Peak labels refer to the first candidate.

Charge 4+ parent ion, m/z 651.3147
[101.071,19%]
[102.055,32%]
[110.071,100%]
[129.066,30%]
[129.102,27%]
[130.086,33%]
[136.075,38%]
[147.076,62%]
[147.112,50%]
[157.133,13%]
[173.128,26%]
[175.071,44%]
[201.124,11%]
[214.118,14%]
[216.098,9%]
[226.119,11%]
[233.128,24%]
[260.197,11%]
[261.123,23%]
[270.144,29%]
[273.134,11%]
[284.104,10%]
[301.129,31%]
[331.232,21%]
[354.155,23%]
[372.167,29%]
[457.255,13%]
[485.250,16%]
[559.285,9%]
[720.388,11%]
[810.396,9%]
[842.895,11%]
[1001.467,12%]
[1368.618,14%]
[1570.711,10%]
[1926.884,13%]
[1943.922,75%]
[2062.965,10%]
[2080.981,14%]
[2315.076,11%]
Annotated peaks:
  147.112 y1
  260.197 y2
  331.232 y3
  1001.467 y9
  1570.711 y14
  1943.922 y17
  2080.981 y18
  2315.076 y20
  175.071 b2
  129.102 y1-H2O
  130.086 y1-NH3
  1368.618 y12-NH3
  1926.884 y17-NH3
  2062.965 y18-H2O
  270.144 b3-H2O
  147.076 a2
  173.128 internal-SL-CO
  201.124 internal-SL
  216.098 internal-QS
  233.128 internal-PY-CO
  261.123 internal-PY
  273.134 internal-YH-CO
  301.129 internal-YH
  372.167 internal-AYH
  485.250 internal-LAYH
  559.285 internal-PYLNA
  101.071 Q immonium
  102.055 E immonium
  110.071 H immonium
  136.075 Y immonium
Sequence: SSLAYHPYLNAQQQSHEMADALK, 90%
Molecular formula: C113H172N32O37S
Theoretical neutral mass: 2601.2282 Da
Explained intensity: 85%
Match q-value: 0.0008
Precursor neutral mass: 2601.230 Da

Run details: Digestion protease: trypsin. MS used: Q Exactive. The software merged each recognised isotope cluster into one peak at charge 1.